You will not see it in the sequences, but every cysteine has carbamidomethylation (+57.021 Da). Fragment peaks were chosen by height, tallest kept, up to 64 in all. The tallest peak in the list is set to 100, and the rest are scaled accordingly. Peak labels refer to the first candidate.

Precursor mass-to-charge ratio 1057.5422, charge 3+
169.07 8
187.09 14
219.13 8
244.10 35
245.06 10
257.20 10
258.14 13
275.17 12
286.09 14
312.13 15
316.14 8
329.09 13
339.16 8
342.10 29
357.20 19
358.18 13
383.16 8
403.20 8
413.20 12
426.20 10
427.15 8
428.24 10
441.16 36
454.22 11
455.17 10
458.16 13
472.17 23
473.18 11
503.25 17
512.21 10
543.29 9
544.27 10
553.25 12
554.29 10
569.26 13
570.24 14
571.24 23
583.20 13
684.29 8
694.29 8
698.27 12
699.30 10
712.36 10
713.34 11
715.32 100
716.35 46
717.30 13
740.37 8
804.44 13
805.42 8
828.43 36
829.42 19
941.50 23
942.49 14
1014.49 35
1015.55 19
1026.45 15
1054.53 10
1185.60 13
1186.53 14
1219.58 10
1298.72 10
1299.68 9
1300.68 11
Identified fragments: 715.32: y6, 716.35: y6 isotope, 828.43: y7, 244.10: b3, 472.17: b5, 571.24: b6, 941.50: y8, 357.20: b4, 829.42: y7 isotope, 503.25: y4, 942.49: y8 isotope, 187.09: b2, 258.14: y2-NH3, 1185.60: y10, 698.27: y6-NH3, 275.17: y2, 553.25: b6-H2O, 454.22: b5-H2O, 1300.68: y23++, 1219.58: y22++ or b23-H2O++, 1054.53: y9, 1298.72: y11, 543.29: a6, 1299.68: y11 isotope, 339.16: b4-H2O, 169.07: b2-H2O
Candidates:
1. DAGLDVYPVDEAAEKADLIMILLPDEVQK	0.99
Mods: none; Calculated mass: 3169.6104 Da; Precursor mass error: -1.8 ppm; Share of listed intensity explained: 52%; Bonds covered: 13 of 28; Protein match: Ketol-acid reductoisomerase (NADP(+)) (ilvC, Q10WP7); Precursor neutral mass: 3169.605 Da; Residues whose order the peaks leave open: D1-A2, Y7-L18, P24-D25, E26-V27, Q28-K29

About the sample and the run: The sample was sourced from Trichodesmium erythraeum IMS101. The sample: strain: IMS101. Digestion of the proteins employed trypsin. The mass spectrometer was Orbitrap Fusion. Expect fragment mass errors of up to 0.5 m/z.